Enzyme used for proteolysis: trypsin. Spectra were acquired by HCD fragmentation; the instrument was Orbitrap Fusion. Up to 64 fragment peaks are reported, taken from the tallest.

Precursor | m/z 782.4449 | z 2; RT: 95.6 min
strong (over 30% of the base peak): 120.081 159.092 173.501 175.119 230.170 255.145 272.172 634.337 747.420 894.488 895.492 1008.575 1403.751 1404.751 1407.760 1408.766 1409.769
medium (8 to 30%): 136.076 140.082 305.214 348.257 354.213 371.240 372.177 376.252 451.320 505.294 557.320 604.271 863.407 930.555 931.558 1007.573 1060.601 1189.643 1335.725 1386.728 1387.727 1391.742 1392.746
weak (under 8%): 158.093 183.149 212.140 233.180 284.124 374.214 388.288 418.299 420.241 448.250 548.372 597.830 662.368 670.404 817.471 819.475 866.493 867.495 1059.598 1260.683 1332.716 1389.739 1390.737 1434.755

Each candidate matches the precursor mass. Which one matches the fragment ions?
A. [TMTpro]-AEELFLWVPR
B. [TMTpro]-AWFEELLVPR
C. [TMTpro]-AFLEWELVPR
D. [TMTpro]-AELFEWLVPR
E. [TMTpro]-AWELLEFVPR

Choice A ([TMTpro]-AEELFLWVPR).

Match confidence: 99%
Peak assignments:
y1: 175.119
y2: 272.172
y3: 371.240
y4: 557.320
y5: 670.404
y6: 817.471
y7: 930.555
y8: 1059.598
b1: 376.252
b2: 505.294
b3: 634.337
b4: 747.420
b5: 894.488
b6: 1007.573
y1-NH3: 158.093
y2-NH3: 255.145
y3-NH3: 354.213
a1: 348.257
a5: 866.493
internal EEL: 372.177
F immonium: 120.081
W immonium: 159.092
whole tag: 305.214
a5 isotope: 867.495
b5 isotope: 895.492